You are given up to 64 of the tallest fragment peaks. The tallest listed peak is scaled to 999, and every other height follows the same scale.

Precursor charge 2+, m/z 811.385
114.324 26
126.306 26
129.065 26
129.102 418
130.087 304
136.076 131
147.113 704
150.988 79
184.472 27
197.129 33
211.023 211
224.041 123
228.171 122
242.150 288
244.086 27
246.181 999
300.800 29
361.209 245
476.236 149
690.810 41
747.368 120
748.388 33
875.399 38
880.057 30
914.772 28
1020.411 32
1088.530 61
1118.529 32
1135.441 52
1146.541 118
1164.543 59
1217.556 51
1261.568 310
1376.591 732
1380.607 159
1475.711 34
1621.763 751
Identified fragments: 147.113 (y1), 246.181 (y2), 361.209 (y3), 476.236 (y4), 875.399 (y8), 1088.530 (y10), 1217.556 (y11), 1380.607 (y12), 690.810 (y12^2), 129.065 (b2), 242.150 (b3), 747.368 (b7), 1146.541 (b11), 1261.568 (b12), 1376.591 (b13), 129.102 (y1-H2O), 130.087 (y1-NH3), 228.171 (y2-H2O), 1475.711 (y13-H2O), 1621.763 (parent), 136.076 (Y immonium)
Candidate: GAIYEGRPNGMN(+0.98)DVK (high)
Modified residues: deamidation on N12; Calculated mass: 1620.7566 Da; Share of listed intensity explained: 87%; Backbone bonds with an ion: 9 of 14; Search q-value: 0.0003; Protein: Bifunctional malic/malolactic enzyme (ytsJ, O34962); Measured neutral mass: 1620.755 Da; Stretches of unproven order: G1-A2, G6-R7, P8-M11

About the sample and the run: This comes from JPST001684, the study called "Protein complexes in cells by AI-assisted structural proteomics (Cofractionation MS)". Organism(s): Bacillus subtilis subsp. subtilis str. 168. Sample details: strain: 168. Protease for the digest: trypsin. Measured on Q Exactive.